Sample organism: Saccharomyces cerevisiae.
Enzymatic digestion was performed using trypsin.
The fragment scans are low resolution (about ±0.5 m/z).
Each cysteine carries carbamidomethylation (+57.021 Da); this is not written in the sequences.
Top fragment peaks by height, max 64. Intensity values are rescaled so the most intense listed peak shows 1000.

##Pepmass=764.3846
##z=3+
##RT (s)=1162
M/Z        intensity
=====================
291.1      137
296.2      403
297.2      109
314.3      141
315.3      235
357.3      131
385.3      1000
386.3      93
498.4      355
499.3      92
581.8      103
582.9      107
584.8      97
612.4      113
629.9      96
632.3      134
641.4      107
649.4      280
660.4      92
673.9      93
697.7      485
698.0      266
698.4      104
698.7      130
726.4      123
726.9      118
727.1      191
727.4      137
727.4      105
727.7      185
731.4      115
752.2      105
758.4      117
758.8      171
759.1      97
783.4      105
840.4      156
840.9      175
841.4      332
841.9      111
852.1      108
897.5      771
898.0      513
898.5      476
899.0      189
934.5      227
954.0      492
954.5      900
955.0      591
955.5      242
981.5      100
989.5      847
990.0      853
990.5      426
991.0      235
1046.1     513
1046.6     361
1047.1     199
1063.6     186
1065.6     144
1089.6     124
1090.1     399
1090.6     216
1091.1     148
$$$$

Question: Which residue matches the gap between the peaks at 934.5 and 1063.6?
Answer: The peaks are 129.1 apart, matching glutamate (E) with residue mass 129.0.

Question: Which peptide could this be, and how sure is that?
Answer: ISLAINDIECVEGIDSETGKK
Chance of being right: 0.99

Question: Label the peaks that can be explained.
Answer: [(385.3, "b4"), (989.5, "y18²⁺"), (897.5, "y16²⁺"), (1046.1, "y19²⁺"), (954.0, "y17²⁺"), (697.7, "y19³⁺"), (296.2, "b3-H2O"), (498.4, "b5"), (649.4, "y6"), (315.3, "y3-NH3"), (934.5, "y9"), (1063.6, "y10"), (758.8, "parent-H2O³⁺"), (840.4, "b8 or y15²⁺"), (314.3, "b3"), (727.4, "b7"), (1089.6, "y20²⁺"), (726.4, "y13²⁺"), (612.4, "b6"), (581.8, "y11²⁺"), (386.3, "b4 M+1"), (499.3, "b5 M+1")]

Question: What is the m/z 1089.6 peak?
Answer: mz=1089.6; ion=y20²⁺; description=the last 20 residues (SLAINDIECVEGIDSETGKK), charge 2+